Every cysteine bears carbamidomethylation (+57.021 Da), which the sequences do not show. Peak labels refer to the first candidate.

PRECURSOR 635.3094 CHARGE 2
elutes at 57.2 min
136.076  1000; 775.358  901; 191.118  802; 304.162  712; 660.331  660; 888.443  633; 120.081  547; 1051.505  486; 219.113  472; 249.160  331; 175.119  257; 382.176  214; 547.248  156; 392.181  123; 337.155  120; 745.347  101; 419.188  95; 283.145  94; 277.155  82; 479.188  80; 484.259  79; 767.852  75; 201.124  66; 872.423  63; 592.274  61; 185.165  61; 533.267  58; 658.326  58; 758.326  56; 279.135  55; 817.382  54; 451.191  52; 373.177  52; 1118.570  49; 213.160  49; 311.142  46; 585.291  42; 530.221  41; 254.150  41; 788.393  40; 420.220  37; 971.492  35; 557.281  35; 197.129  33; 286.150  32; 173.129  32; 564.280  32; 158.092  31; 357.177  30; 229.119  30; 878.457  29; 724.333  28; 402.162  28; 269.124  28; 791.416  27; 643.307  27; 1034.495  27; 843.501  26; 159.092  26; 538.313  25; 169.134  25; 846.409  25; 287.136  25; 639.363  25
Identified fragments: 175.12 is y1 +R, 304.16 is y2 +E, 419.19 is y3 +D, 547.25 is y4 +Q, 660.33 is y5 +L, 775.36 is y6 +D, 888.44 is y7 +L, 1051.51 is y8 +Y, 219.11 is b2 +AF, 382.18 is b3 +Y, 158.09 is y1-NH3, 286.15 is y2-H2O, 287.14 is y2-NH3, 402.16 is y3-NH3, 530.22 is y4-NH3, 643.31 is y5-NH3, 758.33 is y6-NH3, 592.27 is b5-H2O, 191.12 is a2, 201.12 is internal LD-CO, 229.12 is internal LD, 249.16 is internal YL-CO, 277.16 is internal YL, 283.15 is internal FY-CO, 311.14 is internal FY, 357.18 is internal DLQ, 392.18 is internal YLD, 120.08 is imm(F), 136.08 is imm(Y)
Putative IDs:
#1 AFYLDLQDER	99%
Mods: none; Formula: C57H84N14O19; Backbone bonds with an ion: 8 of 9; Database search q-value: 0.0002; Protein: Glutamate synthase [NADPH] large chain (gltB, P96218); Protein positions: 208-217; Organism: Mycobacterium tuberculosis; Residues the ladder does not order: A1-F2

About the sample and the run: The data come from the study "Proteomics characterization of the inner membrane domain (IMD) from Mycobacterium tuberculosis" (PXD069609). Organism(s): Mycobacterium tuberculosis TBR27. Proteins were digested with trypsin. For these measurements the instrument was Q Exactive.